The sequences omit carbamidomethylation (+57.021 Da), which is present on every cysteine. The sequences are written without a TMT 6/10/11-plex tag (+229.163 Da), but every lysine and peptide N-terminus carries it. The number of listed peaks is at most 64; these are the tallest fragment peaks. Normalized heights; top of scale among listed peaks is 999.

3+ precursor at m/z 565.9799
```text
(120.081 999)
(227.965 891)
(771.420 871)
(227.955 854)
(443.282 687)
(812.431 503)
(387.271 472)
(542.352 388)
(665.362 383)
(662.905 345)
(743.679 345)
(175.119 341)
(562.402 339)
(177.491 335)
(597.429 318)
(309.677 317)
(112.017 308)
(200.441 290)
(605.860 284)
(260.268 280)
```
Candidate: VNVNDIFYDLVR
Confidence: almost certain, 99%
Elemental formula: C75[13C]4H123N18[15N]O22
Calculated mass: 1694.9195 Da
Cleavages seen: 7 of 11
Source protein: Ras-related protein Rap1 (Rap1, P08645)
Position in protein: 151-162
Species: Drosophila melanogaster
Precursor neutral mass: 1694.918 Da
Order taken from the database: V1-N2, N4-D5, Y8-D9, L10-V11
Fragment matches: 120.081 is immonium F, 175.119 is y1, 387.271 is y3, 443.282 is b2, 542.352 is b3, 665.362 is y5, 771.420 is b5, 812.431 is y6

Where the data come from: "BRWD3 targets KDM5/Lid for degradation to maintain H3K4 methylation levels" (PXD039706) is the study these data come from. Sample source (organism): Drosophila melanogaster. Protease used: trypsin. For these measurements the instrument was Orbitrap Fusion and fragmentation was done by HCD.